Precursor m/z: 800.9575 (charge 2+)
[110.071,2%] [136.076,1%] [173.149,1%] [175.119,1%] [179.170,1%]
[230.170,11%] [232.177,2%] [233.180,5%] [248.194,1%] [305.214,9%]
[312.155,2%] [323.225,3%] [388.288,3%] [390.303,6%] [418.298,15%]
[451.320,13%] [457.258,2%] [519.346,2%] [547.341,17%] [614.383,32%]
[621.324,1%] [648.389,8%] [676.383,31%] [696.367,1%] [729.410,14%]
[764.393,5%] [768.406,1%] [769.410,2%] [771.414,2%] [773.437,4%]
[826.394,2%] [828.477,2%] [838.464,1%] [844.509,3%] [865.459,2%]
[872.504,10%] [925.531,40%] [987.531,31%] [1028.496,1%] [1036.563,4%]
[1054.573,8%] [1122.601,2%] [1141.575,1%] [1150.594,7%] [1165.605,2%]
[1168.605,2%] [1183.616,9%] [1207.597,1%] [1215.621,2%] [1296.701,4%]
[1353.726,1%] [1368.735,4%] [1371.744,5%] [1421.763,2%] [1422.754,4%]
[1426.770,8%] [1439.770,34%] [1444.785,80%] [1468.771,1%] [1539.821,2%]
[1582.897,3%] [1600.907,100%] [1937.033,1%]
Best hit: (tmtpro)-LEEPVDYK(tmtpro)
Probability correct: 0.99
Close rivals: none in contention
Precursor error: -0.0 ppm
Matched intensity: 64%
Source protein: Sodium-dependent neutral amino acid transporter SLC6A17 (Slc6a17, P31662)
Organism: Rattus norvegicus
Precursor neutral mass: 1599.900 Da
Residues the ladder does not order: none
Peaks accounted for: immonium Y (136.08), whole tag (305.21), internal-PVD (312.16), a(1) (390.30), b(1) (418.30), y(1) (451.32), a(2) (519.35), b(2) (547.34), y(2) (614.38), a(3) (648.39), b(3) (676.38), y(3) (729.41), b(4) (773.44), y(4) (828.48), a(5) (844.51), b(5) (872.50), y(5) (925.53), b(6) (987.53), y(6)-H2O (1036.56), y(6) (1054.57), a(7) (1122.60), b(7) (1150.59), y(7)-H2O (1165.61), y(7) (1183.62), prec (1600.91)

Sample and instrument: Species of origin: Rattus norvegicus. Recorded for this sample: material: hippocampus; time: young adult (8 weeks old at start); tmt mix: ethanol gavage and water gavage rats; fraction: 18. The proteins had been digested by trypsin. Acquired on Q Exactive HF.